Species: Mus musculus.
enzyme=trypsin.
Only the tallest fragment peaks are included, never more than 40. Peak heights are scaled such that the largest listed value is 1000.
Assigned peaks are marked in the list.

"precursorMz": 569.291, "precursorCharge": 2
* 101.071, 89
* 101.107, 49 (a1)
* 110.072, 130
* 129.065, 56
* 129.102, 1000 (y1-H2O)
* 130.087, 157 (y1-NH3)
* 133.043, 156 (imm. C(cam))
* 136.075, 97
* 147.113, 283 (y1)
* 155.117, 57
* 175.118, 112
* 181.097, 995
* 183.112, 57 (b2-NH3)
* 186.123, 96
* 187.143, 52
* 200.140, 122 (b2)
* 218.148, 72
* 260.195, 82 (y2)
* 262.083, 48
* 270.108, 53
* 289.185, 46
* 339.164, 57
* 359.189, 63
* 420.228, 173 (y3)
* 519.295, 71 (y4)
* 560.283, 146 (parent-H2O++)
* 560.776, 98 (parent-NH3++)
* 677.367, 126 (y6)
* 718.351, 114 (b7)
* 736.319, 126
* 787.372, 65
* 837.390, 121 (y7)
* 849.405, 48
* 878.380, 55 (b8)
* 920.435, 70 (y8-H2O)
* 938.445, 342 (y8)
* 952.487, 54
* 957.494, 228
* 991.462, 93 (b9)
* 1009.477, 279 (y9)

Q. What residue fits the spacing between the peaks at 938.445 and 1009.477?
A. It works out to 71.032, which fits alanine (A) (residue mass 71.037).

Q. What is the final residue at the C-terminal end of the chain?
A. That is lysine (K).

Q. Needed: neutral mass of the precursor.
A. Take the m/z, subtract 1.00728, multiply what remains by 2, and you get 1136.567 Da.

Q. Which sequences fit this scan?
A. KATC(cam)GTVC(cam)LK
How sure: 0.99

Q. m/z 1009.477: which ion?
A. Ion y9 is the peak at m/z 1009.477: the last 9 residues (ATCGTVCLK), charge 1+.

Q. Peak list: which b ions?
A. b2, b7, b8 and b9.

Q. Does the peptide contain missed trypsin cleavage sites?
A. Uncut after K1; total 1.

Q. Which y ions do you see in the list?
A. y1, y2, y3, y4, y6, y7, y8 and y9.